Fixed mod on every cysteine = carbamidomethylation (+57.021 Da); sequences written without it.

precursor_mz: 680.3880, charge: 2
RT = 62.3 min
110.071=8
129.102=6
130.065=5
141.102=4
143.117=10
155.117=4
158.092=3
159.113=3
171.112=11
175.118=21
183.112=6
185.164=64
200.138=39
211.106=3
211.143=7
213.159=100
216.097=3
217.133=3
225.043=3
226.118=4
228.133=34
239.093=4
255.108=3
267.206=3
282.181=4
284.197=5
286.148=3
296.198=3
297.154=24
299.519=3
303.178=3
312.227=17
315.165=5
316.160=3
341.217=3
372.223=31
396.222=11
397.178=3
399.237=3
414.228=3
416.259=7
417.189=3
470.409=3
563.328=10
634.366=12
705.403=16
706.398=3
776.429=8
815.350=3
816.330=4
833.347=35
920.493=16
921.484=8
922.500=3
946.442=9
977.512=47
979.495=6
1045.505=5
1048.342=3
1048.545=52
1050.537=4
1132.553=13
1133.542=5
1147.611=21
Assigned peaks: 175.118: y1, 303.178: y2, 416.259: y3, 563.328: y4, 634.366: y5, 705.403: y6, 776.429: y7, 920.493: y9, 977.512: y10, 1048.545: y11, 1147.611: y12, 213.159: b2, 312.227: b3, 158.092: y1-NH3, 286.148: y2-NH3, 399.237: y3-NH3, 185.164: a2, 143.117: internal-VA-CO, 171.112: internal-VA, 216.097: internal-AGS, 228.133: internal-VAG, 284.197: internal-LVA, 315.165: internal-VAGS, 341.217: internal-LVAG
Putative IDs:
1) VLVAGSGAAAFLQR (99%)
PTMs: none
Molecular formula: C61H102N18O17
Monoisotopic mass: 1358.7670 Da
Bond coverage: 11 of 13
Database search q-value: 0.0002
Protein match: Aminomethyltransferase (gcvT, A0A0K2G6S5)
Precursor neutral mass: 1358.761 Da

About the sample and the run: The sample was prepared from Nitrospira moscoviensis. The sample was digested using trypsin. Instrument for these spectra: Q Exactive.